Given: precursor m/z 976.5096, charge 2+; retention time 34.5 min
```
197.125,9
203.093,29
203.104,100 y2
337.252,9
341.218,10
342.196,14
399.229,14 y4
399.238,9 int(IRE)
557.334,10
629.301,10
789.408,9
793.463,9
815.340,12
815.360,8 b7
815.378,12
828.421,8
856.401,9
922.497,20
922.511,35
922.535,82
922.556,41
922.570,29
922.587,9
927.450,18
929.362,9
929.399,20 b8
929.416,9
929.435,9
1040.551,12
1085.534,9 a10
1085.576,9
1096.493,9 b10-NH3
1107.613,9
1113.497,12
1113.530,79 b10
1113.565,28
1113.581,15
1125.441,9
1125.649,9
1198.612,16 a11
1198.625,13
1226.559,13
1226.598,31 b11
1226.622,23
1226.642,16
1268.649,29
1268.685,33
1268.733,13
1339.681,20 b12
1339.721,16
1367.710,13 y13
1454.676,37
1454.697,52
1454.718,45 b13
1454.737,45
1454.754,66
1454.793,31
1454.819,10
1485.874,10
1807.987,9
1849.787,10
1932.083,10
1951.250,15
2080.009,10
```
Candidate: ADIREDDNIAIIDVPVPS
Est. probability: 99%
Next best: none in contention
Calculated monoisotopic mass: 1950.9898 Da; Precursor mass error: +7.6 ppm; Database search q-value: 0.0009; From protein: Integral membrane protein 2A (ITM2A, O43736); Protein positions: 115-132; Species: Homo sapiens; Measured neutral mass: 1951.005 Da; Order taken from the database: A1-E5, I9-A10, P15-V16, P17-S18

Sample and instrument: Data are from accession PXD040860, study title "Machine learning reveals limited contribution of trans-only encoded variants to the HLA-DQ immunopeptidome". The material is from Homo sapiens. Recorded for this sample: run type: fraction series; strain: IHW09063; material: HLA-homozygous B lymphoblastoid cells; medium: RPMI with 15% fetal bovine serum and sodium pyruvate; extract: HLA-DQ-bound peptides (SPVL3 antibody affinity eluate); fraction: RP-HPLC fraction 23. No protease was added before measurement. The instrument was TripleTOF 5600.